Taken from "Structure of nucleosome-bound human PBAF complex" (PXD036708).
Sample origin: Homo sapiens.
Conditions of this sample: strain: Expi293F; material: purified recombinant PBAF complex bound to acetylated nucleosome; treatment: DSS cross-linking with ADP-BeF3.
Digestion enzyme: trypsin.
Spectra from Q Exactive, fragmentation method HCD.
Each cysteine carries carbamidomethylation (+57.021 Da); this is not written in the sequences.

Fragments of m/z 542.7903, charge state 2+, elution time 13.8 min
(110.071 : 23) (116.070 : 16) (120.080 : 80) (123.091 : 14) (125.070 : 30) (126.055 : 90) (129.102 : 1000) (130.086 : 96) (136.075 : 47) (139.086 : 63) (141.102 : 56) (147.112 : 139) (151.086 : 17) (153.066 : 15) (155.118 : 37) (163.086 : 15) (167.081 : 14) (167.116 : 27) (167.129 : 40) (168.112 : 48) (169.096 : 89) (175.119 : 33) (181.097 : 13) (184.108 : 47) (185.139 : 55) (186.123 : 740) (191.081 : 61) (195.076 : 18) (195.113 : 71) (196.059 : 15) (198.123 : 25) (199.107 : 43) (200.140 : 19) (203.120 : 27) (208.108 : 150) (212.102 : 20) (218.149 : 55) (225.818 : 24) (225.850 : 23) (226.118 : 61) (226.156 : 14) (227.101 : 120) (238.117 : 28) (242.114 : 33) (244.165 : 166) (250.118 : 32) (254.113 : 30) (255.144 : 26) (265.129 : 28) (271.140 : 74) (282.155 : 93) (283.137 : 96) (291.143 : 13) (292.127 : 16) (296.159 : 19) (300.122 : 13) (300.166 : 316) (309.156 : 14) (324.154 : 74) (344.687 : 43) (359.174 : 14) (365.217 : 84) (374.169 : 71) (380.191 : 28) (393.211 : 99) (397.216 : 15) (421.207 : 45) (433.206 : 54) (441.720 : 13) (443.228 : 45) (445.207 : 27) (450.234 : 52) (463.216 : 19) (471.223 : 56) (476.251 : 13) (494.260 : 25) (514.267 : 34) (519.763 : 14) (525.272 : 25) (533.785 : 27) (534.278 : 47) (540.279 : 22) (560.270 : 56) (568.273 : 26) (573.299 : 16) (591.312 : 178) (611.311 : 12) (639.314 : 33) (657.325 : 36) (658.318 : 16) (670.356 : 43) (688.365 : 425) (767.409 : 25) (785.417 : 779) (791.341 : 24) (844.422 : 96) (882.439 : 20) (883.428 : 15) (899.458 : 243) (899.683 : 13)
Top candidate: GKNPPPEFAK [99%]
PTMs: none
Molecular formula: C50H77N13O14
Theoretical neutral mass: 1083.5713 Da
Error: -4.8 ppm
Matched intensity: 74%
Backbone bonds with an ion: 8 of 9
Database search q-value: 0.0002
Source protein: Importin subunit alpha-7 (KPNA6, O60684)
Taxon: Homo sapiens
Order not fixed by the main ion series: G1-K2
Annotated peaks:
120.080	imm(F)
129.102	y1-H2O
130.086	y1-NH3
147.112	y1
167.116	int(PP-CO)
168.112	b2-H2O
169.096	b2-NH3
184.108	int(NP-CO)
186.123	b2
195.113	int(PP)
199.107	int(PE-CO)
200.140	y2-H2O
212.102	int(NP)
218.149	y2
227.101	int(PE)
282.155	b3-H2O
283.137	b3-NH3
296.159	y5^2+
300.166	b3
309.156	int(NPP)
324.154	int(PPE)
344.687	y6^2+
365.217	y3
374.169	int(PEF)
380.191	b4-NH3
393.211	y7^2+
397.216	b4
421.207	int(PPPE)
441.720	y8-NH3^2+
445.207	int(PEFA)
450.234	y8^2+
471.223	int(PPEF)
476.251	y4-H2O
494.260	y4
533.785	precursor-H2O^2+
534.278	precursor-NH3^2+
568.273	int(PPPEF)
573.299	y5-H2O
591.312	y5
639.314	int(PPPEFA)
670.356	y6-H2O
688.365	y6
767.409	y7-H2O
785.417	y7
882.439	y8-NH3
899.458	y8